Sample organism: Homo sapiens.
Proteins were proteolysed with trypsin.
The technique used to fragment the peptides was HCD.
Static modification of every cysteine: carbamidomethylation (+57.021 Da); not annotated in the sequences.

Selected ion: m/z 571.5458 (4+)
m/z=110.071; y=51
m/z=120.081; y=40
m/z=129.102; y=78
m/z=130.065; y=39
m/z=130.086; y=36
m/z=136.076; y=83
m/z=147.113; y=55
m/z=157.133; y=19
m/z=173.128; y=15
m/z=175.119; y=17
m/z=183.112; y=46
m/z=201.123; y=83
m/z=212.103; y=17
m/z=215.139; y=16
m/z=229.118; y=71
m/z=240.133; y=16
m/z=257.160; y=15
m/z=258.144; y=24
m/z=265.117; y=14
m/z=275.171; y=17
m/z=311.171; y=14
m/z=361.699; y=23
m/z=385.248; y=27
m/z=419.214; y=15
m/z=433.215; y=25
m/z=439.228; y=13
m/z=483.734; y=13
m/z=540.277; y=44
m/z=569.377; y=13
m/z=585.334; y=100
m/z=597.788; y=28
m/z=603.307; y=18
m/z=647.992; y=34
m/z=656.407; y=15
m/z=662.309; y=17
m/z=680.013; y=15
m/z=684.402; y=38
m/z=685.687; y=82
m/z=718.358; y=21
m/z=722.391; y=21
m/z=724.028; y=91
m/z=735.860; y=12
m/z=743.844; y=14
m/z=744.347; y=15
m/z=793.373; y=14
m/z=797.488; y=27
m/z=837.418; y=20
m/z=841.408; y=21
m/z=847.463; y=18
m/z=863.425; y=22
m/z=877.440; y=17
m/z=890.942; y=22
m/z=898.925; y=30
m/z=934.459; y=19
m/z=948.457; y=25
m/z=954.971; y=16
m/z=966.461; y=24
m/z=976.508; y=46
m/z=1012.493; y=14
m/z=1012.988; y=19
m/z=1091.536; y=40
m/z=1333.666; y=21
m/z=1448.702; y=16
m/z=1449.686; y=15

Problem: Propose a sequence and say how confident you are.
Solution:
1) LDIVRSLYEDLEDHPNVQK (99%)

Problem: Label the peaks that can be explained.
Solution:
585.33 → y5
724.03 → y18+++
136.08 → immonium Y
201.12 → a2
685.69 → y17+++
129.10 → y1-H2O
229.12 → b2
147.11 → y1
110.07 → immonium H
540.28 → y9++
684.40 → b6
130.09 → y1-NH3
647.99 → y16+++
597.79 → y10++
797.49 → b7
948.46 → y8-H2O
966.46 → y8
258.14 → y2-NH3
361.70 → y6++
841.41 → b14-NH3++
722.39 → y6
837.42 → y7
275.17 → y2
212.10 → PN internal
662.31 → y11++
419.21 → y7++
257.16 → y2-H2O
744.35 → y12++ M+1
656.41 → a6
743.84 → y12++
311.17 → PNV internal
483.73 → y8++
439.23 → PNVQ internal

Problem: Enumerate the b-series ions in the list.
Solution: b2, b6 and b7.